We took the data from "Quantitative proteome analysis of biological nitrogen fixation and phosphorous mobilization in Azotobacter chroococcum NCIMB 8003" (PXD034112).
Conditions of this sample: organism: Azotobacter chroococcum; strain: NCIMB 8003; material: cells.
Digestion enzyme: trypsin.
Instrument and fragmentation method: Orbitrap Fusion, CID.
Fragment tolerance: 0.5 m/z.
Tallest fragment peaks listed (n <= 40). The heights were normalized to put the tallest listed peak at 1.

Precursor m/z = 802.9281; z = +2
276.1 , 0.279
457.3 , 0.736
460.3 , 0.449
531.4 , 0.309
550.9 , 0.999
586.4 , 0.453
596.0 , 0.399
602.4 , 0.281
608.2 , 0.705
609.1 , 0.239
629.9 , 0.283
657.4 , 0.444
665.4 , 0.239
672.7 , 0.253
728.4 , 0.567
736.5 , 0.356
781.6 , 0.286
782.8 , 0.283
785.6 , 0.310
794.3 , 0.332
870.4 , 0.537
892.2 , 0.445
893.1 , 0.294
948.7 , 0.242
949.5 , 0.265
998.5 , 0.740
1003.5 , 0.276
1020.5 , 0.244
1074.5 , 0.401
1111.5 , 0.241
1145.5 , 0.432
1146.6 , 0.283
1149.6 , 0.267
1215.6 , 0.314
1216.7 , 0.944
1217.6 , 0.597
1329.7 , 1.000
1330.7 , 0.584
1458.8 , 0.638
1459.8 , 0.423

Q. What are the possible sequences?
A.
* FLEDNREVAAAIEK	near certain

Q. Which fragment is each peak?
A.
- 276.1: y2
- 460.3: y4
- 531.4: y5
- 550.9: y10++
- 602.4: y6
- 608.2: y11++
- 665.4: b12++
- 672.7: y12++
- 1003.5: b8
- 1074.5: b9
- 1145.5: b10
- 1146.6: b10 isotope
- 1215.6: y11
- 1216.7: b11
- 1217.6: b11 isotope
- 1329.7: b12
- 1330.7: b12 isotope
- 1458.8: b13
- 1459.8: b13 isotope

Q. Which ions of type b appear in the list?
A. b8, b9, b10, b11, b12 and b13.

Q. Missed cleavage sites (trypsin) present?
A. Missed cleavage count: 1; located after R6.

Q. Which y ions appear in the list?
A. y2, y4, y5, y6, y10, y11 and y12.